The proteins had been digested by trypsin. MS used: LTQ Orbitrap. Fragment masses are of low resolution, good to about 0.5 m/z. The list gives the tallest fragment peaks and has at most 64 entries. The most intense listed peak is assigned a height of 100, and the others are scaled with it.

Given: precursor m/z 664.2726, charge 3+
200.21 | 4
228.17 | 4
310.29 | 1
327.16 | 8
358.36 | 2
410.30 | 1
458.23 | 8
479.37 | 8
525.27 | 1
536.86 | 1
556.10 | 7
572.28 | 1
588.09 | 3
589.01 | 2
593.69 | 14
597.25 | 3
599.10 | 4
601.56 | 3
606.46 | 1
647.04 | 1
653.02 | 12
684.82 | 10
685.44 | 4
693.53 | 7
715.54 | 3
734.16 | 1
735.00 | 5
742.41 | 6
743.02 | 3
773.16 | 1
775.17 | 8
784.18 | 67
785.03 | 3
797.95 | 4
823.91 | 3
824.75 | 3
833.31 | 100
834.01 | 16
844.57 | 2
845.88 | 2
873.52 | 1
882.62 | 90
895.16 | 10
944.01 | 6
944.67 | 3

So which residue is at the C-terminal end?
R = arginine.

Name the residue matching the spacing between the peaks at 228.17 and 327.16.
With a residue mass of 99.07, valine (V) matches the gap of 98.99.

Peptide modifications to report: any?
Yes. Modification entry: phosphorylation on T4 and phosphorylation on S6.

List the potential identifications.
{"NLVT[Phospho]DS[Phospho]EDLEEKPGER": "almost certain, 99%"}

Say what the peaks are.
m/z 200.21: a2
m/z 228.17: b2
m/z 327.16: b3
m/z 410.30: b4-H3PO4
m/z 458.23: y4
m/z 479.37: y8++
m/z 525.27: b5-H3PO4
m/z 593.69: y15-H3PO4+++
m/z 601.56: y10++
m/z 684.82: y11++
m/z 693.53: y12-H3PO4++
m/z 715.54: y6
m/z 742.41: y12++
m/z 784.18: y13-H3PO4++
m/z 823.91: y13-H2O++
m/z 882.62: y14++

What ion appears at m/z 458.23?
m/z 458.23 is labelled y4, which refers to the last 4 residues (PGER), charge 1+.

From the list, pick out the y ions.
y4, y6, y8, y10, y11, y12 and y14.